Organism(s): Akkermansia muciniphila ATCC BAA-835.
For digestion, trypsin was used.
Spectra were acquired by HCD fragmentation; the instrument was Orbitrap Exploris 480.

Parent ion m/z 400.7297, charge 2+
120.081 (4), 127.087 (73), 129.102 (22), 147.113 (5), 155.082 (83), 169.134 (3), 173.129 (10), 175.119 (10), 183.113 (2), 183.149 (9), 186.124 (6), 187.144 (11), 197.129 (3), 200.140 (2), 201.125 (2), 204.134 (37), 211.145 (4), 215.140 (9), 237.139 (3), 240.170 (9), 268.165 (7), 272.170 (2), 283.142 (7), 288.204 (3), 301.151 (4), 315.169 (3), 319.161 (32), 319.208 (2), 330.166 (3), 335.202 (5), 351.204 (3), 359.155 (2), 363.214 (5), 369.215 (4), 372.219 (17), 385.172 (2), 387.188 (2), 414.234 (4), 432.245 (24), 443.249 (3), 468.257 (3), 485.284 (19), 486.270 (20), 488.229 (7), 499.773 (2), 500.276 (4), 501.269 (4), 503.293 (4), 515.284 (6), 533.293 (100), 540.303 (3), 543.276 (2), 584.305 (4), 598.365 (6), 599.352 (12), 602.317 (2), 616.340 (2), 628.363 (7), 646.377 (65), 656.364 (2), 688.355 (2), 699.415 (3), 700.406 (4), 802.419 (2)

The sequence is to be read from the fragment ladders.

Precursor m/z = 400.7297, charge = 2+, neutral mass = 799.445 Da.

y ions read from the C-terminal end; the starting point is water plus a proton (19.018):
y1 147.113: +128.095 = K
y2 204.134: +57.021 = G
y3 319.161: +115.027 = D
y4 432.245: +113.084 = L/I
y5 533.293: +101.048 = T
y6 646.377: +113.084 = L/I
The gap from the last y ion to the whole peptide (MH+) is 154.08, which corresponds to tentatively G + P, order unknown

b series from the N-terminal end, starting value H+ (1.007):
b2 155.082: +154.075 = tentatively G + P, order unknown
b3 268.165: +113.083 = L/I
b4 369.215: +101.050 = T

From these steps alone: <154.075>LTLDGK. L = Leu or Ile.

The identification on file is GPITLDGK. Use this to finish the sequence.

The gap of 154.075 is GP, calculated 154.074.
Its calculated mass is 799.444 Da, and the precursor gives 799.445.

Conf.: 99%
Marked peaks:
ion	m/z
y5	533.293
b2	155.082
a2	127.087
y6	646.377
y2	204.134
y3	319.161
y4	432.245
y1-H2O	129.102
y7++	372.219
internal-IT-CO	187.144
internal-PI-CO	183.149
internal-IT	215.140
a3	240.170
b3	268.165
y6-H2O	628.363
y5-H2O	515.284
y2-H2O	186.124
y1	147.113
y7-H2O++	363.214
internal-PI	211.145
y4-H2O	414.234
y3-H2O	301.151
b4	369.215
internal-TLD	330.166
internal-IT-H2O	197.129
internal-ITLD	443.249
internal-PITLD	540.303
b4-H2O	351.204
internal-TLDG	387.188